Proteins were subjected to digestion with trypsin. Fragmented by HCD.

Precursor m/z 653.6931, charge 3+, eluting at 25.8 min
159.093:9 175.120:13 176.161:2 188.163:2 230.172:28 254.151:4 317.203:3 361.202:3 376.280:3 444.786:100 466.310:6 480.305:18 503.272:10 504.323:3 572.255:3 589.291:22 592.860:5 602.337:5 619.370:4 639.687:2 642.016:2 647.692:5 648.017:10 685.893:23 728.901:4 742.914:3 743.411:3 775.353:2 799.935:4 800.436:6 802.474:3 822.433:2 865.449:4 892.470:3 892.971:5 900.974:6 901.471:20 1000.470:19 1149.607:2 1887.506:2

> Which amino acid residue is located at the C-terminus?
R, arginine.

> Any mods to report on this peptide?
Yes. Present: a TMT 6/10/11-plex tag on the N-terminus and a TMT 6/10/11-plex tag on K5.

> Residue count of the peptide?
13 amino acid residues.

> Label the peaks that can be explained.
{"y1": 175.12, "y2": 361.20, "y4": 589.29, "y6": 775.35, "y8": 1000.47, "y10^2": 728.90, "b1": 317.20, "b3": 503.27, "b4": 602.34, "b5^2": 480.31, "b7^2": 592.86, "b9^2": 685.89, "b10^2": 742.91, "b11^2": 799.94, "b12^2": 892.97, "y4-17": 572.26, "b8-18^2": 619.37, "p-18^3": 647.69, "p-17^3": 648.02, "imm W": 159.09, "cleaved tag": 230.17, "b10^2 13C": 743.41, "b11^2 13C": 800.44}

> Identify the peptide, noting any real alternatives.
[+229.1629]-SGEVK[+229.1629]PQADNNWR, probability 99%